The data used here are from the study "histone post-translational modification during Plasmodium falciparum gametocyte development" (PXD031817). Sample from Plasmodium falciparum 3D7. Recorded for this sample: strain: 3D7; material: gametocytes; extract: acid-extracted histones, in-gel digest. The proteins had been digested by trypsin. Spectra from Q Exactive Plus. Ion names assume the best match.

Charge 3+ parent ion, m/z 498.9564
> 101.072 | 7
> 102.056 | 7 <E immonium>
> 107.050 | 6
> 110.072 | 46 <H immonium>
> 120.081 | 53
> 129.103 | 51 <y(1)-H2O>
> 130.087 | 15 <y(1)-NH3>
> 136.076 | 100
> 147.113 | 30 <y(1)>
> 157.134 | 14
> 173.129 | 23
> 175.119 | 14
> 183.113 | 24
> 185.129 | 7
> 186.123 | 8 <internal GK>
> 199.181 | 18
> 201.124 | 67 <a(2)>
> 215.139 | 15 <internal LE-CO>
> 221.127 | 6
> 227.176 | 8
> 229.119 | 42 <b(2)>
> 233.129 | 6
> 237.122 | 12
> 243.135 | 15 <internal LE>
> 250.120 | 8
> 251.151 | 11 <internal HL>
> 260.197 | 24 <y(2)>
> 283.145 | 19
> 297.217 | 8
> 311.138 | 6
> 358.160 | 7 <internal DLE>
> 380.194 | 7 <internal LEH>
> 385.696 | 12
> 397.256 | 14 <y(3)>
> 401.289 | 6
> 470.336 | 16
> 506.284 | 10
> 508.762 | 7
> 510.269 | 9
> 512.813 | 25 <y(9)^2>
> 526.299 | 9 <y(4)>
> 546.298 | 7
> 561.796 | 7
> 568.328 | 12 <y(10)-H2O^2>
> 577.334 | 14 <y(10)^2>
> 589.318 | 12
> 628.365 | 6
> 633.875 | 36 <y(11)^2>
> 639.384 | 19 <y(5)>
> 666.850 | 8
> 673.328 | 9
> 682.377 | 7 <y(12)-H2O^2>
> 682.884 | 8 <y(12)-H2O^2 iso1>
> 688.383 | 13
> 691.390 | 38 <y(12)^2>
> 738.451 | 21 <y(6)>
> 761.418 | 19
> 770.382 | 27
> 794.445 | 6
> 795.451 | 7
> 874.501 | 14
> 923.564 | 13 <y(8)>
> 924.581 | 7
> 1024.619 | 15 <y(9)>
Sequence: LDLETGKVLEHLK
P(correct): 99%
Formula: C67H115N17O21; Mass error: +1.4 ppm; Matched intensity: 51%; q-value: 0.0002; From protein: 40S ribosomal protein S4 (PF3D7_1105400, Q8IIU8); Residues: 162-174; Order not shown by the fragments: G6-K7